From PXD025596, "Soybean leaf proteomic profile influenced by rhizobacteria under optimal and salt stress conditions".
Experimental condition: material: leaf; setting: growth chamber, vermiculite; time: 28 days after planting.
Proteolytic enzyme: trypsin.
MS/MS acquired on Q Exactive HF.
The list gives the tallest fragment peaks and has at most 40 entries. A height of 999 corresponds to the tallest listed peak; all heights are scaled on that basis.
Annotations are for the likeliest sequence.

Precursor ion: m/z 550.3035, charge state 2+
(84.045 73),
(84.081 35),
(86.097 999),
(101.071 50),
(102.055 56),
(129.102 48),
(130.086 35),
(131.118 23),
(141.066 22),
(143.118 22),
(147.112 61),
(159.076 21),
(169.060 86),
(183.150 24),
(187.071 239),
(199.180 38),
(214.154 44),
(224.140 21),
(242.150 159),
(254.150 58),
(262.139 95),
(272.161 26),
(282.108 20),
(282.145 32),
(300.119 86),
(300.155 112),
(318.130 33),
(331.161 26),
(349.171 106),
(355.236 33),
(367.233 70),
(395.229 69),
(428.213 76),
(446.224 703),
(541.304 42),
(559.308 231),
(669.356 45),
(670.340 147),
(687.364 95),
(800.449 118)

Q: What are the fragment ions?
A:
  147.112 y(1)
  262.139 y(2)
  349.171 y(3)
  446.224 y(4)
  559.308 y(5)
  687.364 y(6)
  800.449 y(7)
  187.071 b(2)
  300.155 b(3)
  129.102 y(1)-H2O
  130.086 y(1)-NH3
  331.161 y(3)-H2O
  428.213 y(4)-H2O
  669.356 y(6)-H2O
  670.340 y(6)-NH3
  169.060 b(2)-H2O
  282.145 b(3)-H2O
  395.229 b(4)-H2O
  102.055 a(1)
  159.076 a(2)
  272.161 a(3)
  214.154 internal LQ-CO
  242.150 internal LQ
  282.108 internal PSD-H2O
  300.119 internal PSD
  355.236 internal LLQ
  84.045 imm. E-H2O
  84.081 imm. K-NH3
  86.097 imm. L/I
  101.071 imm. Q

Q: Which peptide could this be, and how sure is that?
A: EGLLQLPSDK - 0.99

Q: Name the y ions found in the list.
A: y1, y2, y3, y4, y5, y6 and y7.

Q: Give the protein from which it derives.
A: L-ascorbate peroxidase (apx1, Q76LA8), residues 200 to 209; it is shared, with other genes numbering 3.

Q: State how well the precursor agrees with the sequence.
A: The deviation from the calculated m/z of 550.3033 is +0.3 ppm.

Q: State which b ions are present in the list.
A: b2 and b3.